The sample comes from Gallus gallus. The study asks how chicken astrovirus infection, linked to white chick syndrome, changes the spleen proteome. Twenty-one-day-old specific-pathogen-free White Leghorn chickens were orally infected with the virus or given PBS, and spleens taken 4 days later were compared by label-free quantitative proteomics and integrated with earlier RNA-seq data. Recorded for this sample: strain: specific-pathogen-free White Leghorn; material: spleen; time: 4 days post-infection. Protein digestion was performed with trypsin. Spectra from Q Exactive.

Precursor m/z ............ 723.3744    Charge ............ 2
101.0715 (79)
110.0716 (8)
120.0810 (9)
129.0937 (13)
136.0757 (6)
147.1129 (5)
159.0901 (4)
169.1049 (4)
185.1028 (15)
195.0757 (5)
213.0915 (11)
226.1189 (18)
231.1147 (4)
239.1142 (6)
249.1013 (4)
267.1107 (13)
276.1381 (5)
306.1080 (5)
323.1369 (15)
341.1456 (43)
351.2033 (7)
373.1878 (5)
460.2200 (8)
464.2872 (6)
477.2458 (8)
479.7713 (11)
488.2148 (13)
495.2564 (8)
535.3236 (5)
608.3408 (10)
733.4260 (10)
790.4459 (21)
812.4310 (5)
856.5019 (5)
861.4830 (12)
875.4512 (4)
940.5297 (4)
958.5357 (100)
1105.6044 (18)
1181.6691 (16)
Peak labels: imm. Q 101.0715, imm. F 120.0810, y1 147.1129, b2-H2O 195.0757, int. PQ 226.1189, b3-H2O 323.1369, b3 341.1456, y3 351.2033, int. PQF 373.1878, a4 460.2200, y4 464.2872, y10++ 479.7713, b4 488.2148, int. PAGPTA 495.2564, y5 535.3236, y7 733.4260, y8 790.4459, y9 861.4830, y10-H2O 940.5297, y10 958.5357, y11 1105.6044
Match: DPQFPAGPTALGFK
Est. probability: 0.99
Modified residues: none | Chemical formula: C68H100N16O19 | Calculated monoisotopic mass: 1444.7351 Da | Mass error: -0.6 ppm | Intensity explained: 73% | Cleavages seen: 9 of 13 | Measured neutral mass: 1444.734 Da | Residues the ladder does not order: D1-Q3, P8-T9, G12-F13